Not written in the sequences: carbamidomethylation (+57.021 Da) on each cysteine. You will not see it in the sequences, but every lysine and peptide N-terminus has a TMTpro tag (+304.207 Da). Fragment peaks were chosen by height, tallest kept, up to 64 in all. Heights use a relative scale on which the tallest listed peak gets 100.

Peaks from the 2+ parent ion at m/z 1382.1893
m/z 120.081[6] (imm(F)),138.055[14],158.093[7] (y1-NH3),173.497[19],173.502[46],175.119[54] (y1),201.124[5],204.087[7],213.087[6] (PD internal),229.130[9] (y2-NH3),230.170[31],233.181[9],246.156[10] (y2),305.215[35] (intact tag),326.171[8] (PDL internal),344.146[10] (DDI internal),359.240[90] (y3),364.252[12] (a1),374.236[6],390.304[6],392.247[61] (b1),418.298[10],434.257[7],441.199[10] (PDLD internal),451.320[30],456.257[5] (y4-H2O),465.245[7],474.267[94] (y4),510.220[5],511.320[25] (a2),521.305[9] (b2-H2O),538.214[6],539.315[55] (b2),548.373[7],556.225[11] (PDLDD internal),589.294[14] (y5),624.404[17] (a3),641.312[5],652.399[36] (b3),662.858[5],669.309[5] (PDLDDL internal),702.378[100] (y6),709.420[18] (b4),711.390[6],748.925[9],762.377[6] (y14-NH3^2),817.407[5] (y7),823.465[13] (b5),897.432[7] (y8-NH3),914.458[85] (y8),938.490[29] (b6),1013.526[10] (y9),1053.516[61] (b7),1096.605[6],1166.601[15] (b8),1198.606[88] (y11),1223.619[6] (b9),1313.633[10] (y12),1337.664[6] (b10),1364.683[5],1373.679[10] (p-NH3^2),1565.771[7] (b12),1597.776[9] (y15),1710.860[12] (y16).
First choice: SFLGNDDIGNLDGQVPDLDDLAR
How sure: 0.99
PTMs: only the fixed ones | Formula: C112[13C]7H188N30[15N]2O43 | Monoisotopic mass: 2762.3684 Da | Explained intensity: 81% | Backbone bonds with an ion: 21 of 22 | Neutral mass: 2762.364 Da

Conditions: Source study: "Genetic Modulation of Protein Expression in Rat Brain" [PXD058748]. Species: Rattus norvegicus. Experimental condition: material: whole brain. The proteins had been digested by trypsin. Instrument: Orbitrap Fusion, HCD.